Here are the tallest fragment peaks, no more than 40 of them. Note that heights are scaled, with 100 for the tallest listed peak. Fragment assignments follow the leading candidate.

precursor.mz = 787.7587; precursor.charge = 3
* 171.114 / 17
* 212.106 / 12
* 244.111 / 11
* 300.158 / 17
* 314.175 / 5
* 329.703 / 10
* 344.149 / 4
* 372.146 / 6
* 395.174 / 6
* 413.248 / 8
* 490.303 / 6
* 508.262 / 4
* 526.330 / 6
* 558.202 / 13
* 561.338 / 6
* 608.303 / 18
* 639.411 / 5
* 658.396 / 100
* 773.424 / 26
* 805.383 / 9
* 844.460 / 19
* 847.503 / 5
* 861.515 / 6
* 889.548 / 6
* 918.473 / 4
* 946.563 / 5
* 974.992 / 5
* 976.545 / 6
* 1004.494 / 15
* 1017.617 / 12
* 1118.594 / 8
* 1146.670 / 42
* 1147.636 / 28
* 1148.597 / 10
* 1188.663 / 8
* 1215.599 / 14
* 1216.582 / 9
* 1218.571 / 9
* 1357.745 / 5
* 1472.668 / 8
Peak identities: y4 490.303; y5 +A 561.338; y6 +P 658.396; y6++ 329.703; y7 +D 773.424; y8 +A 844.460; y9 +C[Carbamidomethyl] 1004.494; y11 +PN 1215.599; y11++ 608.303; y14 +GAE 1472.668; y15++ +H 805.383; y17++ +LL 918.473; y18++ +L 974.992; b2 +VA 171.114; b3 +E 300.158; b4 +L 413.248; b5 +L 526.330; b6 +L 639.411; b8 +LH 889.548; b9 +G 946.563; b10 +A 1017.617; b11 +E 1146.670; b13 +PN 1357.745; internal PN 212.106; internal AEL 314.175; internal HGAE 395.174; internal PNC[Carbamidomethyl]AD 558.202
Peptide candidates:
1. VAELLLLHGAEPNC[Carbamidomethyl]ADPATLTR, almost certain
Modifications: carbamidomethylation on C14 | Chemical formula: C102H169N29O33S | Calculated monoisotopic mass: 2360.2158 Da | Precursor error: +16.3 ppm | Explained intensity: 78% | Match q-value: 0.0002 | Residues the ladder does not order: V1-A2, P12-N13, T19-R22

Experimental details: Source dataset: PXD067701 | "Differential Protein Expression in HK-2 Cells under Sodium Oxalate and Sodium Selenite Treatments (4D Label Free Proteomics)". This one is from Homo sapiens. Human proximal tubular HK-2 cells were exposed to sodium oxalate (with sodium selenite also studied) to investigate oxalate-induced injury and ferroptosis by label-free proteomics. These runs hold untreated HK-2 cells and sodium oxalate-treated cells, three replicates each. Conditions of this sample: strain: HK-2; material: cells; treatment: sodium oxalate. The digestion used trypsin. Spectra were acquired by HCD fragmentation; the instrument was Q Exactive.